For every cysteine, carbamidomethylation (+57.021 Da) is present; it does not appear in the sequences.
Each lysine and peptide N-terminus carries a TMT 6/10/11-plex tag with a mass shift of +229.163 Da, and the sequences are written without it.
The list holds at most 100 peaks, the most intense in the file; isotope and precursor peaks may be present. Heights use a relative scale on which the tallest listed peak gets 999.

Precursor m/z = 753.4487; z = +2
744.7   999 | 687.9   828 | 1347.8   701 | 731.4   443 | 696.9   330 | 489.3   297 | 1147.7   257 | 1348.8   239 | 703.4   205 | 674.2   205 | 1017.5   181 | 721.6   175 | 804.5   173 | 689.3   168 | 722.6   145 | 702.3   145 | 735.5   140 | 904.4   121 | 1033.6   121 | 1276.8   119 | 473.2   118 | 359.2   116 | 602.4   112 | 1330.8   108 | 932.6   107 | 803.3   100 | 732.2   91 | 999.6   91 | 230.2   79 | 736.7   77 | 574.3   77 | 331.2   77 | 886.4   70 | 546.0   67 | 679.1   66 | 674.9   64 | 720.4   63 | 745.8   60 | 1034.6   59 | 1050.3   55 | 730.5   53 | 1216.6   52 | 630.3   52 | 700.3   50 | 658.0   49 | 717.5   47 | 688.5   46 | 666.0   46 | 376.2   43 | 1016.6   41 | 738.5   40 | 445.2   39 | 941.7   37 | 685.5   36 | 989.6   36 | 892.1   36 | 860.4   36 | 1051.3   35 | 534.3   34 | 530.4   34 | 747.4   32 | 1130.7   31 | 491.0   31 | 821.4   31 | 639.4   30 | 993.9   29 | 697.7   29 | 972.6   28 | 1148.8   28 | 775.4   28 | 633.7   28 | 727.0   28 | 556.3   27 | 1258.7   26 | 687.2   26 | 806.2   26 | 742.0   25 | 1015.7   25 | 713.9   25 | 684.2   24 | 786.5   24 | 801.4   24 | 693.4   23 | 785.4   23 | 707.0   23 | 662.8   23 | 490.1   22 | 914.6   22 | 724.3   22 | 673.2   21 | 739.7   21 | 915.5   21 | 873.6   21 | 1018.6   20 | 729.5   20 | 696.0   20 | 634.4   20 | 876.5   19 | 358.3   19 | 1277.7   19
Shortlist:
  ENTQTTIKL | 99%
Mods: only the fixed ones
Formula: C60[13C]8H118N14[15N]2O21
Error: -2.5 ppm
Matched intensity: 48%
Precursor neutral mass: 1504.883 Da
Order taken from the database: none
Peak identities: a1 at 331.2, b1 at 359.2, a2 at 445.2, b2 at 473.2, y2 at 489.3, b3-H2O at 556.3, b3 at 574.3, y3 at 602.4, y4-H2O at 685.5, b8^2 at 687.9, b4 at 702.3, y4 at 703.4, parent-H2O^2 at 744.7, b5-H2O at 785.4, y5-H2O at 786.5, b5 at 803.3, y5 at 804.5, b6-H2O at 886.4, b6 at 904.4, y6-H2O at 914.6, y6 at 932.6, b7-H2O at 999.6, y7-NH3 at 1016.6, b7 at 1017.5, b7+i at 1018.6, y7 at 1033.6, y7+i at 1034.6, y8-NH3 at 1130.7, y8 at 1147.7, y8+i at 1148.8

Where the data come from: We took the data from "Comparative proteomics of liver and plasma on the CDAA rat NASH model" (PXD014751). Material from Rattus norvegicus was analysed. The protease used was trypsin. The spectra come from Orbitrap Fusion Lumos, and fragmentation was by CID. Fragment masses are of low resolution, good to about 0.5 m/z.